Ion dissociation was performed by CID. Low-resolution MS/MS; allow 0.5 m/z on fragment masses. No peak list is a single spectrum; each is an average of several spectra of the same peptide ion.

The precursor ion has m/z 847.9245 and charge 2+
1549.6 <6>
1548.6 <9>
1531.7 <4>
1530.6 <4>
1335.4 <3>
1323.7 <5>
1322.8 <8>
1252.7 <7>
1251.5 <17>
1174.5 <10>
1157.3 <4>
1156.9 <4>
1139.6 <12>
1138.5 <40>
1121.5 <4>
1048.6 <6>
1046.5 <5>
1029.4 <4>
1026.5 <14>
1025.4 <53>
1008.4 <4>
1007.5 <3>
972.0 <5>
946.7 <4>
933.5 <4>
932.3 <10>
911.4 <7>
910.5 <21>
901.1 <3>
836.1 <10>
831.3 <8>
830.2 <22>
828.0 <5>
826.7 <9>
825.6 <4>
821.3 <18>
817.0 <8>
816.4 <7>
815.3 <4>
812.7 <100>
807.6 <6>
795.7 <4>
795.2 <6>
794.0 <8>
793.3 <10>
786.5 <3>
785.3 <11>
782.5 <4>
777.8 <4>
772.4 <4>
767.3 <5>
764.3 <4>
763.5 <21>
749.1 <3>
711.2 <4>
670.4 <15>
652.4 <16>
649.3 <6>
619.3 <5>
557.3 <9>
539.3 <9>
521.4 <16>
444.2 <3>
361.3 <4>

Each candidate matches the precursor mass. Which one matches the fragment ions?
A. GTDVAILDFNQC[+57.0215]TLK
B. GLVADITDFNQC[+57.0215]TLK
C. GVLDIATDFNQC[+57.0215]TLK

Result: A, GTDVAILDFNQC[+57.0215]TLK. b and y ions with a match: 18 for A, 12 for B and 12 for C.

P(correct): 99%
Peak assignments: 1025.4 -> y8 | 1138.5 -> y9 | 763.5 -> y6 | 910.5 -> y7 | 1251.5 -> y10 | 652.4 -> b7-H2O | 521.4 -> y4 | 670.4 -> b7 | 1026.5 -> y8 M+1 | 1139.6 -> y9 M+1 | 785.3 -> b8 | 932.3 -> b9 | 1174.5 -> b11 | 557.3 -> b6 | 539.3 -> b6-H2O | 1548.6 -> b14 | 1322.8 -> y11 | 1252.7 -> y10 M+1 | 911.4 -> y7 M+1 | 649.3 -> y5 | 1549.6 -> b14 M+1 | 1046.5 -> b10 | 767.3 -> b8-H2O | 1323.7 -> y11 M+1 | 1530.6 -> b14-H2O | 1008.4 -> y8-NH3 | 361.3 -> y3 | 1121.5 -> y9-NH3 | 1029.4 -> b10-NH3 | 444.2 -> b5 | 1007.5 -> y8-H2O